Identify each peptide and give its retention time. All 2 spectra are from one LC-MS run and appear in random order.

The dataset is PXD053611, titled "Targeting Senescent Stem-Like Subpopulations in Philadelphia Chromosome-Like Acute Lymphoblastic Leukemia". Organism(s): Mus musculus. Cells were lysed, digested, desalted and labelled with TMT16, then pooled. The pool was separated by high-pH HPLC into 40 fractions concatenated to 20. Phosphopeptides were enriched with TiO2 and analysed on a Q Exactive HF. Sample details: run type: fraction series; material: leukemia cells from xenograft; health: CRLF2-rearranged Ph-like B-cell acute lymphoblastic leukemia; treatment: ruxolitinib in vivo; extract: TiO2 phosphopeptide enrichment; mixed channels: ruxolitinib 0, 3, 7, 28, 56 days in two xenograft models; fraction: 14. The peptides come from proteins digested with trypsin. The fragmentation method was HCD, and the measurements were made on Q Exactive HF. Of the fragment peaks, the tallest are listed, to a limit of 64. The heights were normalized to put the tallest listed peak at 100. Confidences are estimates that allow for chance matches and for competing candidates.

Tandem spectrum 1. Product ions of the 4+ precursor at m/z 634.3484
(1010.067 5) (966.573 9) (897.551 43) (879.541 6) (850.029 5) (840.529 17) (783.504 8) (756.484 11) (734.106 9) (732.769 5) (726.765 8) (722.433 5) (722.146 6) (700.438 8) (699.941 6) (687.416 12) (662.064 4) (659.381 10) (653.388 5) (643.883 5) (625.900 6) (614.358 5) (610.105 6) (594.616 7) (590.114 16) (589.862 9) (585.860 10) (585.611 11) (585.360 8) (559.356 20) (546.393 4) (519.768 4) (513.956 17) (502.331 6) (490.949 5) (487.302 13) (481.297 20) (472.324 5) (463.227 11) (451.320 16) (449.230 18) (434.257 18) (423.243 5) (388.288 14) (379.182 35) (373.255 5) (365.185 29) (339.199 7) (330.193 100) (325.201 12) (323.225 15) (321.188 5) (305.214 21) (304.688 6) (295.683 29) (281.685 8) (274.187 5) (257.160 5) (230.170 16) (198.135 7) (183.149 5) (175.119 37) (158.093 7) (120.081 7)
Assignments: [(175.119, "y1"), (274.187, "y2"), (373.255, "y3"), (472.324, "y4"), (559.356, "y5"), (687.416, "y6"), (897.551, "y8"), (434.257, "b1"), (295.683, "b2++"), (379.182, "b3++"), (463.227, "b5++"), (519.768, "b6++"), (490.949, "b7+++"), (158.093, "y1-NH3"), (257.160, "y2-NH3"), (879.541, "y8-H2O"), (966.573, "y9-H3PO4"), (699.941, "y10-H3PO4++"), (756.484, "y11-H3PO4++"), (840.529, "y13-H3PO4++"), (659.381, "b3-H3PO4"), (330.193, "b3-H3PO4++"), (546.393, "internal-LK[+304.2071]"), (305.214, "tag ion"), (700.438, "y10-H3PO4++ 13C")]
Top candidate: [+304.2071]-ERS[+79.9663]PALK[+304.2071]S[+79.9663]PLQSVVVR
Match confidence: confident, 99%
tR = 87.2 min

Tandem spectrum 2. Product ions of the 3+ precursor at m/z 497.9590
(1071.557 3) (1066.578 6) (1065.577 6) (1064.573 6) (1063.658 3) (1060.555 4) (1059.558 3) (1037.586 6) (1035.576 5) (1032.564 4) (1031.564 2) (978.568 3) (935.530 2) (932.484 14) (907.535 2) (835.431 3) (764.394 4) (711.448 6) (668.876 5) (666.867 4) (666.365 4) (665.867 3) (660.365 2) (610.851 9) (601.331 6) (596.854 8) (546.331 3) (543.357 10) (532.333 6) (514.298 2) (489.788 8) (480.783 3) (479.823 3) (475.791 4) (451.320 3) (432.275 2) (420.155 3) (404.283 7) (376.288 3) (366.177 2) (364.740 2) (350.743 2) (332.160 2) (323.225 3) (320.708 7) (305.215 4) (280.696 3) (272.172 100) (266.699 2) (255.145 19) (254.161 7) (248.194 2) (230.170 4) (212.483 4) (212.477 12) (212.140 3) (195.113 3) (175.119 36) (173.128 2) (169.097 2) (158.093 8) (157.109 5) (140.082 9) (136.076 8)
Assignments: [(175.119, "y1"), (272.172, "y2"), (514.298, "y4"), (601.331, "y5"), (764.394, "y6"), (835.431, "y7"), (932.484, "y8"), (404.283, "b1"), (280.696, "b2++"), (364.740, "b4++"), (978.568, "b6"), (489.788, "b6++"), (546.331, "b7++"), (610.851, "b8++"), (157.109, "y1-H2O"), (158.093, "y1-NH3"), (254.161, "y2-H2O"), (255.145, "y2-NH3"), (1071.557, "y9-NH3"), (543.357, "b2-NH3"), (320.708, "b3-NH3++"), (711.448, "b4-NH3"), (480.783, "b6-H2O++"), (376.288, "a1"), (169.097, "internal-PA"), (332.160, "internal-PAY"), (136.076, "Imm-Y"), (305.215, "tag ion")]
Top candidate: [+304.2071]-VRPAYSLEPR
Match confidence: confident, 99%
tR = 51.5 min